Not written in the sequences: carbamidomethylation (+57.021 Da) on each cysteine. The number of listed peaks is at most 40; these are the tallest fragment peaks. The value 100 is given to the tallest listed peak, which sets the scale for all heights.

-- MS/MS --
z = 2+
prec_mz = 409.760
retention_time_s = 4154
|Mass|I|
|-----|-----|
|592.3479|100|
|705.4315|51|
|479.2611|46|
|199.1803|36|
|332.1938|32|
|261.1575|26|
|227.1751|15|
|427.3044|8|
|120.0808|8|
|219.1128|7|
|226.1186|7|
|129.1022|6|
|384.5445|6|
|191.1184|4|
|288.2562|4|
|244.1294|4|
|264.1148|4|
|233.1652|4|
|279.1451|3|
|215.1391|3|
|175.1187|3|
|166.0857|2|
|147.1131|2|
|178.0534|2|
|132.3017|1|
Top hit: LLLFANK
Assignment confidence: 98%
Next best: nothing close
Chemical formula: C40H67N9O9; Calculated monoisotopic mass: 817.5062 Da; Bonds covered: 6 of 6; Neutral mass: 817.505 Da; Specificity: one end was not made by the enzyme; Order not fixed by the main ion series: none
Ions assigned: y1 at 147.1131, y2 at 261.1575, y3 at 332.1938, y4 at 479.2611, y5 at 592.3479, y6 at 705.4315, b2 at 227.1751, y1-H2O at 129.1022, y2-NH3 at 244.1294, a2 at 199.1803, internal FA-CO at 191.1184, internal FA at 219.1128, imm. F at 120.0808

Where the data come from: Organism of origin: Homo sapiens. Conditions of this sample: clinical group: ovarian cancer metastasis; extract: ECM enrichment, urea solubilization, trypsin digest. For digestion, trypsin was used. Spectra from Q Exactive.